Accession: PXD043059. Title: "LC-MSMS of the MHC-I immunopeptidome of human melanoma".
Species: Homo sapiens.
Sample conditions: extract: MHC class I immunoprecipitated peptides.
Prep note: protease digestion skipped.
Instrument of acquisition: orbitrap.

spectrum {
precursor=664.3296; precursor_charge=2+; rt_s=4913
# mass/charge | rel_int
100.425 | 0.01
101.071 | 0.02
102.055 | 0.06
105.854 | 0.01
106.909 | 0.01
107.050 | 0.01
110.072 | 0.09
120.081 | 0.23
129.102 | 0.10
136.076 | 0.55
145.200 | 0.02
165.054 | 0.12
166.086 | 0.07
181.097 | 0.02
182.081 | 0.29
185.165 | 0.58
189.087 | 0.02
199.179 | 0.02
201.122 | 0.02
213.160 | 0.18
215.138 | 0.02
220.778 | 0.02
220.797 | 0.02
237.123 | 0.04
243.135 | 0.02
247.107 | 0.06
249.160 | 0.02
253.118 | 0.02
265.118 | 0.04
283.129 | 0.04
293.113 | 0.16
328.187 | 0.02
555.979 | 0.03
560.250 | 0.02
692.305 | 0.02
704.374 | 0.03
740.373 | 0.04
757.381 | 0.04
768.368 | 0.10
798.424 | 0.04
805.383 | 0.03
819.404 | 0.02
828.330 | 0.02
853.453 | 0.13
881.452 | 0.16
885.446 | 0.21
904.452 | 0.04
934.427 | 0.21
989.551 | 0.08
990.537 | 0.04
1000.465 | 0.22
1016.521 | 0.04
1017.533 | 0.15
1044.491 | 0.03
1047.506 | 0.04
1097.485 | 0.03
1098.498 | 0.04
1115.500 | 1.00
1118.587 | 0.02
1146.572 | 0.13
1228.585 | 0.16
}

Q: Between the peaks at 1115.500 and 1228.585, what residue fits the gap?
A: The step is 113.085; leucine or isoleucine (L/I) has residue mass 113.084 and matches it.

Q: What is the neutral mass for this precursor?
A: Evaluating 2 × (m/z − 1.00728) gives 1326.645 Da.

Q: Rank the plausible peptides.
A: VLDDSARFLEY (secure)

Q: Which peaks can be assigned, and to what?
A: 102.055 [imm E], 120.081 [imm F], 136.076 [imm Y], 182.081 [y1], 185.165 [a2], 213.160 [b2], 215.138 [internal-LE-CO], 243.135 [internal-LE], 293.113 [y2-H2O], 328.187 [b3], 757.381 [b7], 798.424 [y6], 885.446 [y7], 904.452 [b8], 1000.465 [y8], 1017.533 [b9], 1097.485 [y9-H2O], 1115.500 [y9], 1118.587 [a10], 1146.572 [b10], 1228.585 [y10]